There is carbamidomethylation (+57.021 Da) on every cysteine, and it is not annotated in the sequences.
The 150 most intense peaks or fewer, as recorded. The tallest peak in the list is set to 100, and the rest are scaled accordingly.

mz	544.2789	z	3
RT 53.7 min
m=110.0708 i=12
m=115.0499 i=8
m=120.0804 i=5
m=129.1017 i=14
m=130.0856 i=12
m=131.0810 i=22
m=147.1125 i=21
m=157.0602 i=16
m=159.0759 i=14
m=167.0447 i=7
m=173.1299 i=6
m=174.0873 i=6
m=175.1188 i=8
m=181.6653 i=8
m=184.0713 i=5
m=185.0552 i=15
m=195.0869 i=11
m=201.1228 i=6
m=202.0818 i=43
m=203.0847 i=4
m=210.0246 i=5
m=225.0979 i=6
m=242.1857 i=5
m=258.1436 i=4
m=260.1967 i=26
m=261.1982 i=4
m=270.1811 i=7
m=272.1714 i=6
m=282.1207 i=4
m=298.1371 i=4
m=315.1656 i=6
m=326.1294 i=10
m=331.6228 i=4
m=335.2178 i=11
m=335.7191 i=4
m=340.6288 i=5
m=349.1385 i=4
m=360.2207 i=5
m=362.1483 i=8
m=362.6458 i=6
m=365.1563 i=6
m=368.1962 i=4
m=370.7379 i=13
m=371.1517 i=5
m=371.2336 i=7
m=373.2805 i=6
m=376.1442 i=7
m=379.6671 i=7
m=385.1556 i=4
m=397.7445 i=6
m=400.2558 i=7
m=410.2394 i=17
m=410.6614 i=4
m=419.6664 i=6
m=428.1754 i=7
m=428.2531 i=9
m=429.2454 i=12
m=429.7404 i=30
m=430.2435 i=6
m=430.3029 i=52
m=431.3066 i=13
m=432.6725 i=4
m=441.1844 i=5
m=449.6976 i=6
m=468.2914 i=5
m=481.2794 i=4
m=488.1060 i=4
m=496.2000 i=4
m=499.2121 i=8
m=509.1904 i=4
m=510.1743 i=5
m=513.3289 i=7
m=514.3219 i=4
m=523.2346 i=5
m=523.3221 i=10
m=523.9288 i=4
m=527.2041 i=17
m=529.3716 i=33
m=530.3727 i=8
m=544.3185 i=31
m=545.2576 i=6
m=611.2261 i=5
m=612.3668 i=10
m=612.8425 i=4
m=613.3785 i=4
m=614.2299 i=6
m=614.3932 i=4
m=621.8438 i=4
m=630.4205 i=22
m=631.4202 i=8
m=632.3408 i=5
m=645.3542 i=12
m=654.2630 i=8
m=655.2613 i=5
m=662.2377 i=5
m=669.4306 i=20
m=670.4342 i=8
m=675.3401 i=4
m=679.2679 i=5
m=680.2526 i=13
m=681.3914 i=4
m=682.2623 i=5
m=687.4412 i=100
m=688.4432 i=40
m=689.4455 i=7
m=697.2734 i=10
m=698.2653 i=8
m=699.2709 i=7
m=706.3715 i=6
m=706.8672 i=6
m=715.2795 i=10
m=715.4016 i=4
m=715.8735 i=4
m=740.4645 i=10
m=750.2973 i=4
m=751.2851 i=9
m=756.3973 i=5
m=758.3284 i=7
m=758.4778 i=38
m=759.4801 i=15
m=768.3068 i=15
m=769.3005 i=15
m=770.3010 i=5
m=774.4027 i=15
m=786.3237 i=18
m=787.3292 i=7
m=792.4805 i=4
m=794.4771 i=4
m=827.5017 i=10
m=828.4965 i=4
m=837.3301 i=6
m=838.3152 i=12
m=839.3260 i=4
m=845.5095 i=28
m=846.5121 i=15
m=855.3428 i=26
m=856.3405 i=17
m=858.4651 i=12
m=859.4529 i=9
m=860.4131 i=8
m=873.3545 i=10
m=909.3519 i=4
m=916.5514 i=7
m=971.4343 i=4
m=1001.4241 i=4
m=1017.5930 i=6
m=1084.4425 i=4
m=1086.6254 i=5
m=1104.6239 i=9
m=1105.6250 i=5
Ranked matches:
#1 SNMGHSTASAGTVGLIK 0.99
Modifications: none; Calculated mass: 1629.8145 Da; Intensity explained: 65%; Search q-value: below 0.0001; Species: Mycobacterium tuberculosis; Measured neutral mass: 1629.815 Da
Fragment assignments: 147.1125 is y1, 260.1967 is y2, 373.2805 is y3, 430.3029 is y4, 529.3716 is y5, 630.4205 is y6, 687.4412 is y7, 758.4778 is y8, 845.5095 is y9, 916.5514 is y10, 1017.5930 is y11, 1104.6239 is y12, 202.0818 is b2, 527.2041 is b5, 614.2299 is b6, 715.2795 is b7, 786.3237 is b8, 873.3545 is b9, 1001.4241 is b11, 129.1017 is y1-H2O, 130.0856 is y1-NH3, 242.1857 is y2-H2O, 669.4306 is y7-H2O, 335.2178 is y7-H2O(2+), 740.4645 is y8-H2O, 370.7379 is y8-H2O(2+), 371.2336 is y8-NH3(2+), 827.5017 is y9-H2O, 1086.6254 is y12-H2O, 706.3715 is y15-H2O(2+), 184.0713 is b2-H2O, 185.0552 is b2-NH3, 509.1904 is b5-H2O, 510.1743 is b5-NH3, 697.2734 is b7-H2O, 698.2653 is b7-NH3, 349.1385 is b7-H2O(2+), 768.3068 is b8-H2O, 769.3005 is b8-NH3, 385.1556 is b8-NH3(2+), 855.3428 is b9-H2O, 428.1754 is b9-H2O(2+), 1084.4425 is b12-H2O, 174.0873 is a2, 499.2121 is a5, 758.3284 is a8, 131.0810 is internal AS-CO, 159.0759 is internal AS, 173.1299 is internal TV-CO, 195.0869 is internal GH, 201.1228 is internal TV, 225.0979 is internal HS, 258.1436 is internal GTV, 270.1811 is internal VGL, 282.1207 is internal GHS, 315.1656 is internal GTVG, 326.1294 is internal MGH, 110.0708 is Imm-H, 203.0847 is b2 M+1, 261.1982 is y2 M+1, 335.7191 is y7-H2O(2+) M+1, 431.3066 is y4 M+1, 530.3727 is y5 M+1, 631.4202 is y6 M+1, 670.4342 is y7-H2O M+1, 688.4432 is y7 M+1, 689.4455 is y7 M+2, 699.2709 is b7-NH3 M+1, 706.8672 is y15-H2O(2+) M+1, 759.4801 is y8 M+1, 770.3010 is b8-NH3 M+1, 787.3292 is b8 M+1, 846.5121 is y9 M+1, 856.3405 is b9-H2O M+1, 1105.6250 is y12 M+1

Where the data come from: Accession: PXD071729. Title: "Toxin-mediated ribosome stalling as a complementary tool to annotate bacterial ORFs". Source species: Mycobacterium tuberculosis H37Rv. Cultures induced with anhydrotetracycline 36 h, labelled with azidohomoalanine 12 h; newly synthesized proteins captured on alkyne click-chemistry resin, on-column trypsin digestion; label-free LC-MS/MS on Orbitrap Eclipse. The protease used was trypsin. Instrument: Orbitrap Eclipse.